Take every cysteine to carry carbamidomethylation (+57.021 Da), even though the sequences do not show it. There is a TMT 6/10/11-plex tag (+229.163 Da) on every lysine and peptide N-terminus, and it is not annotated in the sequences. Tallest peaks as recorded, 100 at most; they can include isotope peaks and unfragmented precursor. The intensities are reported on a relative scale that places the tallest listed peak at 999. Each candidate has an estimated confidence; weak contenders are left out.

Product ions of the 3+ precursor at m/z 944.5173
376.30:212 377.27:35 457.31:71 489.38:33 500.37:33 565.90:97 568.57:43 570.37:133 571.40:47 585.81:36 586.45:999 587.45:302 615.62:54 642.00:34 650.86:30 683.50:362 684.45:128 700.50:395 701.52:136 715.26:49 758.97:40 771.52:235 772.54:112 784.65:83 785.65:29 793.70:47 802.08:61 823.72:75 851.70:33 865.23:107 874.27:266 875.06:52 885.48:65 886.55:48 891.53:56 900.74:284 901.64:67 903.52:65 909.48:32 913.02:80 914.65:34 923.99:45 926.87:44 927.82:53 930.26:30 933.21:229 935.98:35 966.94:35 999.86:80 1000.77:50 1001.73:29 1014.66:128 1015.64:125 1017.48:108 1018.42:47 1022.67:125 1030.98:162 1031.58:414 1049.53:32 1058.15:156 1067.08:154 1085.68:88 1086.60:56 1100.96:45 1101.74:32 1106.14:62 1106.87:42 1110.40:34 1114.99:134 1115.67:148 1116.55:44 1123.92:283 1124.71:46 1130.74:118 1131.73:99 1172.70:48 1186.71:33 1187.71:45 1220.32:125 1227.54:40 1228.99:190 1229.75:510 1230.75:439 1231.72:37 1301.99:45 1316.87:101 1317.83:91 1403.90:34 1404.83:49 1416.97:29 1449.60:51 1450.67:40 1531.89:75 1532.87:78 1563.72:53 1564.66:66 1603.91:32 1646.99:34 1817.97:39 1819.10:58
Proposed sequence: NILITTNMVSSQNTANEANPLK (0.99)
Modified residues: only the fixed ones
Formula: C115[13C]8H209N31[15N]2O40S
Monoisotopic mass: 2830.5264 Da
Error: +1.3 ppm
Explained intensity: 62%
Bonds covered: 17 of 21
Explained peaks: y1+ 376.30; y1+ M+1 377.27; b2+ 457.31; y2+ 489.38; b8++ 565.90; b3+ 570.37; b3+ M+1 571.40; y3+ 586.45; y3+ M+1 587.45; y10++ 650.86; b4+ 683.50; b4+ M+1 684.45; y4+ 700.50; y4+ M+1 701.52; y5+ 771.52; y5+ M+1 772.54; b5+ 784.65; b5+ M+1 785.65; y13++ 802.08; y14++ 851.70; b14-H2O++ 865.23; b14++ 874.27; b15-H2O++ or y6+ 900.74; b15++ 909.48; y7+ 1014.66; b17++ 1030.98; y8+ 1085.68; y8+ M+1 1086.60; b19++ 1123.92; b8+ 1130.74; y9+ 1186.71; b21++ 1228.99; b9+ 1229.75; b9+ M+1 1230.75; b10+ 1316.87; b10+ M+1 1317.83; b11+ 1403.90; b12+ 1531.89; b12+ M+1 1532.87; b15+ 1817.97

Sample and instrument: Species: Homo sapiens. Protease: trypsin. Acquisition details: instrument Orbitrap Fusion Lumos, fragmentation CID. Fragment masses are of low resolution, good to about 0.5 m/z.